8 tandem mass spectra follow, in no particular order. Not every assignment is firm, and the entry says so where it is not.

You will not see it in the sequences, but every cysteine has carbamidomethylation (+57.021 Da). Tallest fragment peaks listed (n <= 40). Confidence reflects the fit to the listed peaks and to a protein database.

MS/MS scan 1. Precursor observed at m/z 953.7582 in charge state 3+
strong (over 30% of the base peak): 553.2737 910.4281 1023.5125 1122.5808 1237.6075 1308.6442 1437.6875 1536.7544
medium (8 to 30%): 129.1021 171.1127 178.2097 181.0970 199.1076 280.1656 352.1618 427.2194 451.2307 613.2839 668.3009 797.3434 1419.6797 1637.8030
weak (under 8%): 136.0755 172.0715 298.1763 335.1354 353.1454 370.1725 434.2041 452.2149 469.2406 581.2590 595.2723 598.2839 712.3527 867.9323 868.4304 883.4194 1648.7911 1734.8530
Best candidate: unknown

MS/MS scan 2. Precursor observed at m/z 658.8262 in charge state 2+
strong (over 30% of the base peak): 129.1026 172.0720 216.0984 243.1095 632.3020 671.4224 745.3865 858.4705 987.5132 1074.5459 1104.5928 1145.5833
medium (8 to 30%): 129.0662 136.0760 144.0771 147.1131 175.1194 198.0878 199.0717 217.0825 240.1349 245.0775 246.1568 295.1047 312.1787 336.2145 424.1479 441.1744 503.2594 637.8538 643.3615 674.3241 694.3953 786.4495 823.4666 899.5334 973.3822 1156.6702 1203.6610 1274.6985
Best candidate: (+42.01)-QASEIIEQEAR picked at isotope +1, 60% / (+42.01)-Q(+0.98)ASEIIEQEAR, 30%
A deamidated peptide is hard to tell from a heavier isotope of the unmodified one.
Peak labels for the leading candidate: 175.1194 y1; 246.1568 y2; 503.2594 y4; 632.3020 y5; 745.3865 y6; 858.4705 y7; 987.5132 y8; 1074.5459 y9; 1145.5833 y10

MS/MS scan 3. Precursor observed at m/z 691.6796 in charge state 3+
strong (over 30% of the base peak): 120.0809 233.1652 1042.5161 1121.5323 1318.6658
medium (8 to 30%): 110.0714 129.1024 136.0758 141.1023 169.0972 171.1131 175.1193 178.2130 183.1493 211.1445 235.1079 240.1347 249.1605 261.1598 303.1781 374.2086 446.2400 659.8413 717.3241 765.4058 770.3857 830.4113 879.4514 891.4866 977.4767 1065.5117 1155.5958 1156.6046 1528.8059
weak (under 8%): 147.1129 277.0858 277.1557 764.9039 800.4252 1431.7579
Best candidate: (+42.01)-DFPAAPIYIYSGHYLFR picked at isotope +1, 99%
Peak labels: 175.1193 y1; 879.4514 y7; 1042.5161 y8; 1155.5958 y9; 1318.6658 y10; 659.8413 y10²⁺; 1431.7579 y11; 1528.8059 y12; 764.9039 y12²⁺; 800.4252 y13²⁺; 141.1023 int PA-CO; 169.0972 int PA; 183.1493 int PI-CO; 211.1445 int PI; 233.1652 int LF-CO; 240.1347 int PAA; 249.1605 int IY-CO; 261.1598 int LF; 277.1557 int IY; 374.2086 int PIY; 110.0714 imm H; 120.0809 imm F; 136.0758 imm Y; 765.4058 y12²⁺ iso1; 1156.6046 y9 iso1

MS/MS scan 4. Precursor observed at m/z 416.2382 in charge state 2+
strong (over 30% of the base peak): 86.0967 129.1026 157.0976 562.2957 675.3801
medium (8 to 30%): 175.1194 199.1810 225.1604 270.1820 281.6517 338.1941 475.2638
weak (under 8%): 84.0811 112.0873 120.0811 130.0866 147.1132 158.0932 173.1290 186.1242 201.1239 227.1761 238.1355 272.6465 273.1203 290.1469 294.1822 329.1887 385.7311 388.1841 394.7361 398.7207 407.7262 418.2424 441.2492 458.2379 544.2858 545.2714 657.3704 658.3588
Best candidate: (+42.01)-ILSGKDR picked at isotope +1, 90%
Peak labels: 175.1194 y1; 290.1469 y2; 418.2424 y3; 475.2638 y4; 238.1355 y4²⁺; 562.2957 y5; 281.6517 y5²⁺; 675.3801 y6; 338.1941 y6²⁺; 158.0932 y1-NH3; 273.1203 y2-NH3; 458.2379 y4-NH3; 544.2858 y5-H2O; 545.2714 y5-NH3; 272.6465 y5-H2O²⁺; 657.3704 y6-H2O; 658.3588 y6-NH3; 329.1887 y6-H2O²⁺; 173.1290 int LS-CO; 186.1242 int GK; 201.1239 int LS; 388.1841 int SGKD; 84.0811 imm K-NH3; 86.0967 imm L/I; 112.0873 imm R-NH3

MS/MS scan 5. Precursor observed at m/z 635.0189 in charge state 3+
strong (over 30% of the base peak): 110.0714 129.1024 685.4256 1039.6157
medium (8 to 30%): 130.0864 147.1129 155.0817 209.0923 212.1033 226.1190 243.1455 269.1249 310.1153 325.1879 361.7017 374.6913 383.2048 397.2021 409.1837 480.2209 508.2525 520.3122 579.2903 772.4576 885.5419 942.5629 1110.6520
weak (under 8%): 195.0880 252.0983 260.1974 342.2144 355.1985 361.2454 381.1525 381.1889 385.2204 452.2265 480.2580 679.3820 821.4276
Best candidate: (+42.01)-N(+0.98)KVVDGHAPGLSPNLTLK, 55% / (+42.01)-NKVVDGHAPGLSPNLTLK picked at isotope +1, 35%
A deamidated peptide is hard to tell from a heavier isotope of the unmodified one.
Peak labels for the leading candidate: 147.1129 y1; 260.1974 y2; 361.2454 y3; 685.4256 y6; 772.4576 y7; 885.5419 y8; 942.5629 y9; 1039.6157 y10; 520.3122 y10²⁺; 1110.6520 y11; 129.1024 y1-H2O; 130.0864 y1-NH3; 155.0817 int PG; 195.0880 int GH; 212.1033 int PN; 226.1190 int APG; 310.1153 int DGH; 325.1879 int PNL; 355.1985 int PGLS; 381.1525 int DGHA; 409.1837 int VDGH; 110.0714 imm H

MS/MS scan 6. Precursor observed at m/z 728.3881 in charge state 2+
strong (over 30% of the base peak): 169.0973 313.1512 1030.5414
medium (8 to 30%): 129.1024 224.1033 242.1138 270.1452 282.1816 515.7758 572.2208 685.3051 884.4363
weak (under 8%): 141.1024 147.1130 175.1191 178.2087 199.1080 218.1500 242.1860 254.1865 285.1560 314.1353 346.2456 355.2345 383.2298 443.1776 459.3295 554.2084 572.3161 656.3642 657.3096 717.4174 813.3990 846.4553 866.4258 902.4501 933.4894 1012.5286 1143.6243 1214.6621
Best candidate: (+42.01)-TPAIPSEEEIKAK picked at isotope +1, 90%
Peak labels: 147.1130 y1; 218.1500 y2; 346.2456 y3; 459.3295 y4; 717.4174 y6; 846.4553 y7; 933.4894 y8; 1030.5414 y9; 515.7758 y9²⁺; 1143.6243 y10; 572.3161 y10²⁺; 1214.6621 y11; 656.3642 y12²⁺; 129.1024 y1-H2O; 1012.5286 y9-H2O; 282.1816 int PAI; 314.1353 int PSE; 443.1776 int PSEE; 572.2208 int PSEEE; 685.3051 int PSEEEI

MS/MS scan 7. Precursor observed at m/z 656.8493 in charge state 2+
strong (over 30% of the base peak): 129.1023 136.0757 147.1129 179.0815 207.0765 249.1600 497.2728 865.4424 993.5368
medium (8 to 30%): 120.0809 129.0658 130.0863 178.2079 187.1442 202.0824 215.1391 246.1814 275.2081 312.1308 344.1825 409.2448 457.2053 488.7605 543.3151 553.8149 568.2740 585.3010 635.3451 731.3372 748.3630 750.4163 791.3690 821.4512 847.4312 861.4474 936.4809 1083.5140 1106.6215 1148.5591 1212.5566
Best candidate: (+42.01)-YIKDNNLYVK picked at isotope +1, 90%
Peak labels: 147.1129 y1; 246.1814 y2; 409.2448 y3; 750.4163 y6; 865.4424 y7; 993.5368 y8; 497.2728 y8²⁺; 1106.6215 y9; 553.8149 y9²⁺; 129.1023 y1-H2O; 130.0863 y1-NH3; 847.4312 y7-H2O; 488.7605 y8-NH3²⁺; 1148.5591 b9-NH3; 457.2053 int DNNL; 136.0757 imm Y

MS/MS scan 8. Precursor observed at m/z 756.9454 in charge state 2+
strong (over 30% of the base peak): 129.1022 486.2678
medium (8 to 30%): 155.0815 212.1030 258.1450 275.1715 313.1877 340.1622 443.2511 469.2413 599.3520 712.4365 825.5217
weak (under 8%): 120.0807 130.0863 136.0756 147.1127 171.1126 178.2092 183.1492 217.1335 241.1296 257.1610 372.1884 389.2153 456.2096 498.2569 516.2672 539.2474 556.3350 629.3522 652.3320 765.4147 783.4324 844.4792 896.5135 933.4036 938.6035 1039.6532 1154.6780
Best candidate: no reliable match

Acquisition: Sample from Borreliella burgdorferi. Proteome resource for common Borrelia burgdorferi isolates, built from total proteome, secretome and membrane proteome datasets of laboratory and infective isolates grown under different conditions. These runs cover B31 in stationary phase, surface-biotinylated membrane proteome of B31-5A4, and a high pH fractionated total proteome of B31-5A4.